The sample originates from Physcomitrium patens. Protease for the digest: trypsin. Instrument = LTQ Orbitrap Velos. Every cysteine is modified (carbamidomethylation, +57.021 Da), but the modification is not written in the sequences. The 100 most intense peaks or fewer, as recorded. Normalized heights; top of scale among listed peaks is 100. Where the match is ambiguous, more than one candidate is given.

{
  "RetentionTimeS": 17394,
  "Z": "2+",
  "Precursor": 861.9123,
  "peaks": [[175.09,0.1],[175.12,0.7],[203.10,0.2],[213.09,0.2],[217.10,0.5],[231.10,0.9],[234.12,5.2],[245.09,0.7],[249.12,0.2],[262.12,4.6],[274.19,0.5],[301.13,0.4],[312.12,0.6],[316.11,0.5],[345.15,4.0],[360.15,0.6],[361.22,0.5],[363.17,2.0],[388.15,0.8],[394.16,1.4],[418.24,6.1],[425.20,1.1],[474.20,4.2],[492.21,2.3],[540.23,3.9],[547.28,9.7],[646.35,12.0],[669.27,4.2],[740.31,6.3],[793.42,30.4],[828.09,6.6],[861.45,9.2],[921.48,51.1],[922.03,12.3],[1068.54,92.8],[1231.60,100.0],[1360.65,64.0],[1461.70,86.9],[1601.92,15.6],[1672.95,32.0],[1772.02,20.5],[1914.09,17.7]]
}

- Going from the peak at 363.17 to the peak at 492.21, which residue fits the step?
  The difference is 129.04, which corresponds to glutamate (E), residue mass 129.04.

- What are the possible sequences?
  NFTEYFQFVEGSVR 99%

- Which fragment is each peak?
  y1 175.12, y2 274.19, y3 361.22, y4 418.24, y5 547.28, y6 646.35, y7 793.42, y8 921.48, y9 1068.54, y10 1231.60, y11 1360.65, y12 1461.70, b2 262.12, b3 363.17, b4 492.21, b3-H2O 345.15, b4-H2O 474.20, a2 234.12, internal TE-CO 203.10, internal TE-H2O 213.09, internal TE 231.10, internal FT 249.12, internal TEY 394.16

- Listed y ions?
  y1, y2, y3, y4, y5, y6, y7, y8, y9, y10, y11 and y12.